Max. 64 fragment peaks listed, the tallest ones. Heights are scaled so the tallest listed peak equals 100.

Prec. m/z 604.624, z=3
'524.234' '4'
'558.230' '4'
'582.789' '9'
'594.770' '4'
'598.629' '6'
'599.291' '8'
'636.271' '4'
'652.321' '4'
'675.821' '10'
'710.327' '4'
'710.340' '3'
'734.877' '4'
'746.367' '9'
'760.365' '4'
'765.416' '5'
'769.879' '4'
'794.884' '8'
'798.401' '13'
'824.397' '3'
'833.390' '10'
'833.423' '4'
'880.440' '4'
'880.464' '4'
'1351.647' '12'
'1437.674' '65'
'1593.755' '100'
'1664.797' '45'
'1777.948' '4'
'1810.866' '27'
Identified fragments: 652.321 y6, 765.416 y7 +L, 880.440 y8 +D, 582.789 y10++ +HF, 675.821 y12++ +AD, 1437.674 y13 +S, 1593.755 y15 +GV, 1664.797 y16 +A, 524.234 b10++, 833.390 b16++, 710.327 y13-H2O++, 760.365 y14-NH3++, 824.397 y16-NH3++, 598.629 precursor-H2O+++
ID: FAGVSADHFDLGGLDYK, confident
Explained intensity: 71%
Bond coverage: 9 of 16
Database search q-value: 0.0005
Measured neutral mass: 1810.850 Da
Residues the ladder does not order: G3-V4, A6-D7, H8-F9, G12-Y16

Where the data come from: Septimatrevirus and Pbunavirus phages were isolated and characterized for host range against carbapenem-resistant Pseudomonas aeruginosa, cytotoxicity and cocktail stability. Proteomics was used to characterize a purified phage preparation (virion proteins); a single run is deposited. The enzyme used for digestion was trypsin. Acquisition was done on timsTOF HT.